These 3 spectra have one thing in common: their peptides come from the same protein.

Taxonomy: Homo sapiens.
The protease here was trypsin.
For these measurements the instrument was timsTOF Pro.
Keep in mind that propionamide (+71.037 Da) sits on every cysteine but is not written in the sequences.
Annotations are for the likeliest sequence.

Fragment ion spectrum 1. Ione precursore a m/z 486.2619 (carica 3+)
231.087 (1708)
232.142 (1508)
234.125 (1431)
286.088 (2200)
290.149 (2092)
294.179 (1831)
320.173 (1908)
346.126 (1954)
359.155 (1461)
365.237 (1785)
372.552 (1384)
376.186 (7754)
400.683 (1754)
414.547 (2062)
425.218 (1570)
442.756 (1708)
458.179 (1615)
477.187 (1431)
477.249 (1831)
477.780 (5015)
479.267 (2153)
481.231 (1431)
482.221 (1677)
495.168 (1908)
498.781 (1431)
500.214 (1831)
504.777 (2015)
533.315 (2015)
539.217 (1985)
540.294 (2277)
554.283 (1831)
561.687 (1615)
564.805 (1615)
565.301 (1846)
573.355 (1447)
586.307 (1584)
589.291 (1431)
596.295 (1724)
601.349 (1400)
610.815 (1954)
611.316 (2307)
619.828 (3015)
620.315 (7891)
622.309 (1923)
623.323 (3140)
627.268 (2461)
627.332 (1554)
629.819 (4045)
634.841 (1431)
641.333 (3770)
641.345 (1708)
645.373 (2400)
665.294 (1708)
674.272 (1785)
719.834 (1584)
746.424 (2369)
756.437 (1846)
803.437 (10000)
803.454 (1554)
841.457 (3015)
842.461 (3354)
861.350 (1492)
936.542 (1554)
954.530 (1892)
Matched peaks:
| m/z | ion |
|---|---|
| 376.186 | y(4)+ |
| 641.333 | y(6)+ |
| 841.457 | y(8)+ |
| 954.530 | y(9)+ |
| 477.780 | y(9)++ |
| 564.805 | y(10)++ |
| 477.249 | b(8)++ |
| 627.332 | b(11)++ |
| 359.155 | y(4)-NH3+ |
| 936.542 | y(9)-H2O+ |
| 619.828 | y(11)-H2O++ |
| 620.315 | y(11)-NH3++ |
What it could be:
1. SIQCLTVHKN[Deamidated]GGK (prob. 85%)

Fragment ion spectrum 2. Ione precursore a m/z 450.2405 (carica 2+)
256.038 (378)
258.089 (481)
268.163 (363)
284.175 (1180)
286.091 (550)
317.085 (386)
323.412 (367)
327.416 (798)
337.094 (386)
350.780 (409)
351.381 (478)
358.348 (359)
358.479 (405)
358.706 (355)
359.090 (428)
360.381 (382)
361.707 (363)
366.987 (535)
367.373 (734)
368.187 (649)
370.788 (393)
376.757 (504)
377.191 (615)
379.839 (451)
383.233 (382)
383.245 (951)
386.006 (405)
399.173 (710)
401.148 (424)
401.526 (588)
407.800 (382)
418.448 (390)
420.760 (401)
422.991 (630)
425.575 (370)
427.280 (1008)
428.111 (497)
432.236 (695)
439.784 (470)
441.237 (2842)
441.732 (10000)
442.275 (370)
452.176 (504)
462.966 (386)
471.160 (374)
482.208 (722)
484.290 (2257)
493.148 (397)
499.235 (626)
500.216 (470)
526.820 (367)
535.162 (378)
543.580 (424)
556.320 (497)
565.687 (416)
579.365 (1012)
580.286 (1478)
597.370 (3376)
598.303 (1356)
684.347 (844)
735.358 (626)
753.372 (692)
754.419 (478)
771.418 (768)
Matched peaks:
| m/z | ion |
|---|---|
| 284.175 | y(2)+ |
| 383.245 | y(3)+ |
| 484.290 | y(4)+ |
| 597.370 | y(5)+ |
| 771.418 | y(6)+ |
| 753.372 | b(6)+ |
| 377.191 | b(6)++ |
| 579.365 | y(5)-H2O+ |
| 286.091 | b(2)-NH3+ |
| 399.173 | b(3)-NH3+ |
| 499.235 | b(4)-H2O+ |
| 500.216 | b(4)-NH3+ |
| 598.303 | b(5)-H2O+ |
| 735.358 | b(6)-H2O+ |
| 368.187 | b(6)-H2O++ |
| 441.237 | prec-H2O++ |
| 441.732 | prec-NH3++ |
What it could be:
1. QCLTVHK (prob. 99%)

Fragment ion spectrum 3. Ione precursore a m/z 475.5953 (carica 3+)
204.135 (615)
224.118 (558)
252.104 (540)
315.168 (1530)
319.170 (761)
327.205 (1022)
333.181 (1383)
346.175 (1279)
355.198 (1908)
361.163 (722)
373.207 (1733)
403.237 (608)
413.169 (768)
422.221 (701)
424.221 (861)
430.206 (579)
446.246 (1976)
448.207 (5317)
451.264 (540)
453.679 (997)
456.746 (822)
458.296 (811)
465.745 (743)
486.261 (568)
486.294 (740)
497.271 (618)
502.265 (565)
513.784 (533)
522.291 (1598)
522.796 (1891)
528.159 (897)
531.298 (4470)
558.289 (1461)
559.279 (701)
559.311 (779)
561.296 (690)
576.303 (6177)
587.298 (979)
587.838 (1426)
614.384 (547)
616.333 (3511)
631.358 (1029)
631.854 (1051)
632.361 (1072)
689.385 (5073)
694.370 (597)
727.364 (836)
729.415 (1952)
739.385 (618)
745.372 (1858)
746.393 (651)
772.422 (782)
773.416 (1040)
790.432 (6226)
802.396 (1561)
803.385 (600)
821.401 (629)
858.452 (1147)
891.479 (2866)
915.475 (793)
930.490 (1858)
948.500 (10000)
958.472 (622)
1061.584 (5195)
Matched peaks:
| m/z | ion |
|---|---|
| 204.135 | y(2)+ |
| 333.181 | y(3)+ |
| 448.207 | y(4)+ |
| 576.303 | y(5)+ |
| 689.385 | y(6)+ |
| 790.432 | y(7)+ |
| 891.479 | y(8)+ |
| 446.246 | y(8)++ |
| 948.500 | y(9)+ |
| 1061.584 | y(10)+ |
| 531.298 | y(10)++ |
| 587.838 | y(11)++ |
| 631.358 | y(12)++ |
| 315.168 | y(3)-H2O+ |
| 558.289 | y(5)-H2O+ |
| 559.279 | y(5)-NH3+ |
| 772.422 | y(7)-H2O+ |
| 773.416 | y(7)-NH3+ |
| 930.490 | y(9)-H2O+ |
| 465.745 | y(9)-H2O++ |
| 522.291 | y(10)-H2O++ |
| 346.175 | b(3)-H2O+ |
| 373.207 | int LGTT |
| 486.261 | int LKDE |
| 522.796 | y(10)-H2O++ isotope |
| 631.854 | y(12)++ isotope |
| 632.361 | y(12)++ 2nd isotope |
What it could be:
1. YSILGTTLKDEGK (prob. 99%)

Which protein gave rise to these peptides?
WD repeat-containing protein 1 (WDR1, O75083).

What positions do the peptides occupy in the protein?
SIQCLTVHKNGGK (322-334), QCLTVHK (324-330), YSILGTTLKDEGK (472-484).

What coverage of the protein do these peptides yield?
Residues covered: 26; residues in the protein: 606; coverage: 4%.